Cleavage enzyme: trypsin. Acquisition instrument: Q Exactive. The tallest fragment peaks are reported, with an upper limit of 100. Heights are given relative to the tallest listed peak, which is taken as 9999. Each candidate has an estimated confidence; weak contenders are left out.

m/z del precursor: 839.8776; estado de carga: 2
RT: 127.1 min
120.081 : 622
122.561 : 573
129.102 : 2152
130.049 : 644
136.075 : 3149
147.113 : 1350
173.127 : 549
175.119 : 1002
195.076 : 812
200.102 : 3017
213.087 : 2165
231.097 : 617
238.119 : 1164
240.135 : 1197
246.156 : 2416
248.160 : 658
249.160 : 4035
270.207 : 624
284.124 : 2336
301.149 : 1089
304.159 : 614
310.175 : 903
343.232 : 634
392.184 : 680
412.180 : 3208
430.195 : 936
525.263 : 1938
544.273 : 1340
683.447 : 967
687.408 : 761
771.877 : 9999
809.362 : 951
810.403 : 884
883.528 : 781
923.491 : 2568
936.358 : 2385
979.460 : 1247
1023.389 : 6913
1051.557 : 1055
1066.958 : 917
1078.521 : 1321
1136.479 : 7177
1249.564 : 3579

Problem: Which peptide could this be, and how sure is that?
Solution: ETAQLLSC(mmts)QDSFYK
Confidence: 0.99
Could also be: nothing close

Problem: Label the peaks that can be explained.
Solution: {"y9": 1136.479, "y8": 1023.389, "y10": 1249.564, "b4-H2O": 412.180, "imm Y": 136.075, "int AQ": 200.102, "y7": 936.358, "b3-H2O": 284.124, "b2-H2O": 213.087, "y1-H2O": 129.102, "b5-H2O": 525.263, "y1": 147.113, "y4": 544.273, "int TAQ": 301.149, "b4": 430.195, "y2": 310.175, "imm F": 120.081, "b2": 231.097}

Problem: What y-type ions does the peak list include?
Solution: y1, y2, y4, y7, y8, y9 and y10.

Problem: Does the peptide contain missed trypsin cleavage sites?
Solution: No site was missed.

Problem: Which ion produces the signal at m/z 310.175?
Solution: m/z 310.175: y2, the last 2 residues (YK), charge 1+.